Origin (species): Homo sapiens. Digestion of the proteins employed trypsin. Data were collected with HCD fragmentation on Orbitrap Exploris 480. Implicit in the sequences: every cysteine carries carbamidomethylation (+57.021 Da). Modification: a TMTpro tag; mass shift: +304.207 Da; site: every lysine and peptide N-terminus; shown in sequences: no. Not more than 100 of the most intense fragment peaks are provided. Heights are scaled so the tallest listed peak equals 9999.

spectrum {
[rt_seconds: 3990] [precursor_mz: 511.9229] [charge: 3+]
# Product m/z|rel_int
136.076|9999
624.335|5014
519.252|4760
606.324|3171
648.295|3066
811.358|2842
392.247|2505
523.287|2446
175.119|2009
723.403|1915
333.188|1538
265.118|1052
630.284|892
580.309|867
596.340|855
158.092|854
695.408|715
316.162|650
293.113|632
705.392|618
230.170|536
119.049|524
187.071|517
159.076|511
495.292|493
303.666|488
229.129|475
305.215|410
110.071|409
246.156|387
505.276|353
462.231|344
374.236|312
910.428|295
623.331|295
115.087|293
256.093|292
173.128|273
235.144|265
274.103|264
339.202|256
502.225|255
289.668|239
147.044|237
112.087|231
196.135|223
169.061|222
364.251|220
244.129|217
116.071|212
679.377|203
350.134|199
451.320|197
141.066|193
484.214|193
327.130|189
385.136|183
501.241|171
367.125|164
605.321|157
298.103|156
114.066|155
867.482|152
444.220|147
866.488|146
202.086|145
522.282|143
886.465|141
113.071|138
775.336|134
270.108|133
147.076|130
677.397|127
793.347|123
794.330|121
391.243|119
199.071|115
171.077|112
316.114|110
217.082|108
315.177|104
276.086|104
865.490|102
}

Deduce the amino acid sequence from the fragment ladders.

Neutral mass 1532.747 Da (precursor m/z 511.9229, 3+).

For the y series, read from the C-terminus and start from water plus a proton (19.018):
y1 175.119: +156.101 = R
y2 246.156: +71.037 = A
y3 333.188: +87.032 = S
y4 462.231: +129.043 = E
y5 519.252: +57.021 = G
y6 648.295: +129.043 = E
y7 811.358: +163.063 = Y
y8 910.428: +99.070 = V
Mass difference, last y ion to MH+: 623.33 = unidentified residues

From the N-terminus, the b series, with one proton (1.007) as its origin:
b1 392.247: +391.240 = S with the terminal +304.21
b2 523.287: +131.040 = M
b3 624.335: +101.048 = T
b4 723.403: +99.068 = V
b5 886.465: +163.062 = Y

This spectrum was matched to SMTVYEGESAR, which has a computed mass of 1532.747 Da.

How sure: 99%
Assigned peaks: 112.087: immonium R-NH3, 136.076: immonium Y, 141.066: internal SA-H2O, 158.092: y1-NH3, 159.076: internal SA, 169.061: internal EG-H2O, 175.119: y1, 187.071: internal EG, 199.071: internal ES-H2O, 217.082: internal ES, 229.129: y2-NH3, 246.156: y2, 256.093: internal GES-H2O, 265.118: internal YE-CO, 274.103: internal GES, 293.113: internal YE, 298.103: internal EGE-H2O, 305.215: whole tag, 315.177: y3-H2O, 316.114: internal EGE, 316.162: y3-NH3, 333.188: y3, 350.134: internal YEG, 364.251: a1, 392.247: b1, 444.220: y4-H2O, 462.231: y4, 495.292: a2, 501.241: y5-H2O, 502.225: y5-NH3, 505.276: b2-H2O, 519.252: y5, 523.287: b2, 596.340: a3, 606.324: b3-H2O, 624.335: b3, 630.284: y6-H2O, 648.295: y6, 695.408: a4, 705.392: b4-H2O, 723.403: b4, 793.347: y7-H2O, 794.330: y7-NH3, 811.358: y7, 886.465: b5, 910.428: y8